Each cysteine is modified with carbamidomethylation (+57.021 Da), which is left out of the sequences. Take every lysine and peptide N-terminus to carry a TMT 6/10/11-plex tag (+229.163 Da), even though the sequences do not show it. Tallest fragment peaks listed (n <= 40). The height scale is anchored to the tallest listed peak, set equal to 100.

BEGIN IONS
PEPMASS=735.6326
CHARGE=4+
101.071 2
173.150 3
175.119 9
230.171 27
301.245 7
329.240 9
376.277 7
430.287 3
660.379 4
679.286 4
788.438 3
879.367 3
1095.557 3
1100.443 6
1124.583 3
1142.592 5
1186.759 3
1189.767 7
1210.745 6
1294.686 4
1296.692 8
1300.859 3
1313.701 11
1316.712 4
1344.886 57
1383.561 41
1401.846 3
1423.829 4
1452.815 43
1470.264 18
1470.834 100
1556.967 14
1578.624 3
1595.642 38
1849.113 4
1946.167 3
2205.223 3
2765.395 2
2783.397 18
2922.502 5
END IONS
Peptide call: TKIKADPDGPEAQAEACSGER and a sodium ion in place of a proton (+21.982 Da), position not fixed by the fragments, probability 0.40
Precursor neutral mass: 2938.501 Da
What each peak is: 1344.886 [b6]; 1383.561 [y13]; 1595.642 [y15]; 230.171 [intact tag]; 1470.264 [parent^2]; 1556.967 [b8]; 175.119 [y1]; 679.286 [y6]; 1578.624 [y15-NH3]; 879.367 [y8]; 101.071 [Q immonium]; 2765.395 [b20]

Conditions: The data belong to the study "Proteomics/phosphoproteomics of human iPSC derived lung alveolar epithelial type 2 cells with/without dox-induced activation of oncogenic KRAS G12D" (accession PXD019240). Sample source (organism): Homo sapiens. Recorded for this sample: strain: iPSC line with NKX2-1 GFP and SFTPC tdTomato reporters; material: iPSC-derived alveolar epithelial type 2 cells; genotype: doxycycline-inducible KRAS G12D in AAVS1; extract: whole proteome; tmt mix: doxycycline vs vehicle. The protease used was trypsin. The measurements were made on Q Exactive HF-X. These are deconvoluted peaks, so an ion of higher charge, the precursor included, can appear at its 1+ m/z.